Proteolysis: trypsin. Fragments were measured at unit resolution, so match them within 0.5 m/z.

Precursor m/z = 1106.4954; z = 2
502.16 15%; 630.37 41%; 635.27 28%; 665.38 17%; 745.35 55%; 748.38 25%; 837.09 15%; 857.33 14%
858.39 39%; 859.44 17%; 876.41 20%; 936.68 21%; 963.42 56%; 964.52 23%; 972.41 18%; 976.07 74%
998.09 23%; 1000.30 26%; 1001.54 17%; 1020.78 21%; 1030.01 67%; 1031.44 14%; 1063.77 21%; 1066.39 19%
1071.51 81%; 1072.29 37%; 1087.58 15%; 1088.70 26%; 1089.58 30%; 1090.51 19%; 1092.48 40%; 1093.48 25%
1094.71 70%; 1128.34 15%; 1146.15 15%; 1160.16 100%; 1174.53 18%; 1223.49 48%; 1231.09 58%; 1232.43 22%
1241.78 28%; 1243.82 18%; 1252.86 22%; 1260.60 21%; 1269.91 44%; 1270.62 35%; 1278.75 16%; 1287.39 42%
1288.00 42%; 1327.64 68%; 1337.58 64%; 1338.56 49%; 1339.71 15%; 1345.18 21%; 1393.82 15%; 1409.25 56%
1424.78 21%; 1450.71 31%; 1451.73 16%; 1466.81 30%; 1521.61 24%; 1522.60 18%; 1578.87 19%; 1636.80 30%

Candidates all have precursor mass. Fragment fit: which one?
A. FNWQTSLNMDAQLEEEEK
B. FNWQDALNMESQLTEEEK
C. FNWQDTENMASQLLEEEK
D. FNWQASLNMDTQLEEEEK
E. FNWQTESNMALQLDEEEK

Which one? B, FNWQDALNMESQLTEEEK. The number of matched b and y ions is 3 for A, 11 for B, 3 for C, 3 for D and 3 for E.

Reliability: 0.99
Identified fragments: y5 = 635.27; b6-NH3 = 745.35; y6 = 748.38; b7-H2O = 857.33; b7-NH3 = 858.39; b7-NH3 isotope = 859.44; y7 = 876.41; y8 = 963.42; y8 isotope = 964.52; b8-NH3 = 972.41; y16++ = 976.07; y9 = 1092.48; y9 isotope = 1093.48; y10 = 1223.49; b10-NH3 = 1232.43; y11 = 1337.58; y11 isotope = 1338.56; y12 = 1450.71; y12 isotope = 1451.73; y13 = 1521.61; y13 isotope = 1522.60; y14 = 1636.80